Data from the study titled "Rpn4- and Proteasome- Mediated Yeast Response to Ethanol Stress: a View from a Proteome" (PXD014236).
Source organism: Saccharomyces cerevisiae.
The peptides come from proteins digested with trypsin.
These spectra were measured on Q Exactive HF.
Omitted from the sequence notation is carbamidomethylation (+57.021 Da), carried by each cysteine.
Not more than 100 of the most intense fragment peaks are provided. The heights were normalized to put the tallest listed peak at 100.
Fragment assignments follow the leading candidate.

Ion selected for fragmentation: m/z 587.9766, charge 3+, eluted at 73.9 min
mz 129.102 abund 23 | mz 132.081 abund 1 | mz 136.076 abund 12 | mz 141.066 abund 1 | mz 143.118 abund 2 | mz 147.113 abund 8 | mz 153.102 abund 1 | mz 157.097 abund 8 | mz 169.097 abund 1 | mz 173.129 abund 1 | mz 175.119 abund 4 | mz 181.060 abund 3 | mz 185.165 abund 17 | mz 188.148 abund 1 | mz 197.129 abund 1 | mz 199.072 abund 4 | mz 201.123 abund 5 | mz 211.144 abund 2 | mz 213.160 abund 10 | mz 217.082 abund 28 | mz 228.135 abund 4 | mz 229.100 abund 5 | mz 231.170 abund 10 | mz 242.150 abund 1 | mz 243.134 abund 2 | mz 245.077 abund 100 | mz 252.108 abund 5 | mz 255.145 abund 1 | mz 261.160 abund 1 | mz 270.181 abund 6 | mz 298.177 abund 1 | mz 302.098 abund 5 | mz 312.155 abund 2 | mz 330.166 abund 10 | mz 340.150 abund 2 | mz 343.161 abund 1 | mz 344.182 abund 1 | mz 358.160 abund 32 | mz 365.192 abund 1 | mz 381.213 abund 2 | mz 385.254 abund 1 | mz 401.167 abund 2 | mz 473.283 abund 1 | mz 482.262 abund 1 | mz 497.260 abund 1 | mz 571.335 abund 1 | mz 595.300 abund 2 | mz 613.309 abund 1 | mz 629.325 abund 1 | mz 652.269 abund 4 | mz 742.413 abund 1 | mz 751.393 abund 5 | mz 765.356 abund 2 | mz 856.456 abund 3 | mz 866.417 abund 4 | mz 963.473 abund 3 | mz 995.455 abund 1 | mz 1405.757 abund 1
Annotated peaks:
y1 +K: 147.11
y3 +YA: 381.21
y4 +T: 482.26
y5 +F: 629.33
y6 +L: 742.41
y7 +N: 856.46
y8++ +H: 497.26
b2 +GV: 157.10
b3 +I: 270.18
y2-NH3: 201.12
y10-H2O++: 595.30
b8-H2O: 751.39
a2: 129.10
internal GED: 302.10
internal HNL: 365.19
internal VGED: 401.17
immonium Y: 136.08
Peptide call: GVIVGEDVHNLFTYAK (near certain, 99%)
Modified residues: none
Monoisotopic mass: 1760.9097 Da
Mass error: -1.0 ppm
Cleavages seen: 9 of 15
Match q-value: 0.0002
Protein: Fructose-bisphosphate aldolase (FBA1, P14540)
Taxon: Saccharomyces cerevisiae
Observed mass: 1760.908 Da
Specificity: one end was not made by the enzyme